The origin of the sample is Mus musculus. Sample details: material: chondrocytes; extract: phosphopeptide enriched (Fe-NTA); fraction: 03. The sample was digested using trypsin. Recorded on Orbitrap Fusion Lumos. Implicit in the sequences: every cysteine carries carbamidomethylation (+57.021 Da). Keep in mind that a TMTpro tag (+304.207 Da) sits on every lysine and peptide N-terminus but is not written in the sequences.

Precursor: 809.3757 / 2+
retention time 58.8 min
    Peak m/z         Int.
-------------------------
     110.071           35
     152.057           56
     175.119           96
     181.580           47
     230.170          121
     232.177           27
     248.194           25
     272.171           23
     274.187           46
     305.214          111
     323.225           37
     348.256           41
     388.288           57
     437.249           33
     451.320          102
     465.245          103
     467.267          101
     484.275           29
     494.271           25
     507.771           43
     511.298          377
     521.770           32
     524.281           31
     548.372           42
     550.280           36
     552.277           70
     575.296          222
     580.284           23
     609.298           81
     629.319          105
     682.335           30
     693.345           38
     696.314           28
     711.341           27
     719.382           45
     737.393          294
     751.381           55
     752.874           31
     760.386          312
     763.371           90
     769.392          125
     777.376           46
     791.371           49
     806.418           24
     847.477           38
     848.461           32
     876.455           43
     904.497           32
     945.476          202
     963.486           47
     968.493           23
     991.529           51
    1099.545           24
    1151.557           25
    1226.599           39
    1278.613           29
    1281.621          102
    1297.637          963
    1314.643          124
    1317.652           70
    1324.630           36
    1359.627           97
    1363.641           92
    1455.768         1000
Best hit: CSGPGLS(ph)PGM(ox)VR
How sure: 0.99
Alternatives: n/a
Mods: phosphorylation on S7 and oxidation on M10
Calculated monoisotopic mass: 1616.7377 Da
Error: -0.5 ppm
Protein's organism: Mus musculus
Precursor neutral mass: 1616.737 Da
Residues the ladder does not order: P4-G5, P8-M10
What each peak is: 175.119 [y1+], 274.187 [y2+], 575.296 [y5+], 465.245 [b1+], 552.277 [b2+], 609.298 [b3+], 763.371 [b5+], 876.455 [b6+], 511.298 [y5-CH4SO+], 968.493 [y10-H3PO4+], 945.476 [b7-H3PO4+], 1099.545 [b9-H3PO4+], 437.249 [a1+], 524.281 [a2+], 848.461 [a6+], 760.386 [prec-H3PO4++], 777.376 [prec-CH4SO++], 305.214 [whole tag]